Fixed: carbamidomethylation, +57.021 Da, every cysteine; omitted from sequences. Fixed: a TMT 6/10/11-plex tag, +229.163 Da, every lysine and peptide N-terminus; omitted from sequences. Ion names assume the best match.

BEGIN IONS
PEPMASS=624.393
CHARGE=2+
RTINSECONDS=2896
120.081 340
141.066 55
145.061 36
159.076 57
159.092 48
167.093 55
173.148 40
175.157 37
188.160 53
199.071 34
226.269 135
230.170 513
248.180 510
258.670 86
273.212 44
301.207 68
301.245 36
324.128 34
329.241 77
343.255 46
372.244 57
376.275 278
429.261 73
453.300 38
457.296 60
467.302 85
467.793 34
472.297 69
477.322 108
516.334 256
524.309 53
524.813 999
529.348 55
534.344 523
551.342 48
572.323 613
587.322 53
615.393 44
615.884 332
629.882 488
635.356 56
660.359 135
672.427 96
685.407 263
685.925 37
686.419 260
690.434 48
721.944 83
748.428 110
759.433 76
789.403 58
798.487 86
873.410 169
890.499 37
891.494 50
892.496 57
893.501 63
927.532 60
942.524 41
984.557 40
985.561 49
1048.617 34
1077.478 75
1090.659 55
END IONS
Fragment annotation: 230.17 is tag ion; 376.28 is y1; 472.30 is y6-H2O++; 615.39 is precursor-H2O++; 615.88 is precursor-NH3++; 660.36 is b4; 759.43 is b5
Likeliest peptide: GMLEVIK
Assignment confidence: 60%
Not ruled out: something unlisted 40%
Measured neutral mass: 1246.771 Da

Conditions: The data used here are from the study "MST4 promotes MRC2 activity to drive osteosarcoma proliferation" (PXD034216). Biological source: Homo sapiens. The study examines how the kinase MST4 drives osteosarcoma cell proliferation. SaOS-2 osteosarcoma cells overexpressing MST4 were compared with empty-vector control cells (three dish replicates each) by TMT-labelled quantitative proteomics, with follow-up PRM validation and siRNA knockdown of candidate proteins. Sample conditions: strain: SaOS-2; material: osteosarcoma cells; tmt mix: MST4 overexpression and empty vector control, three replicates each. The protease used was trypsin. Instrument: Orbitrap Fusion, HCD.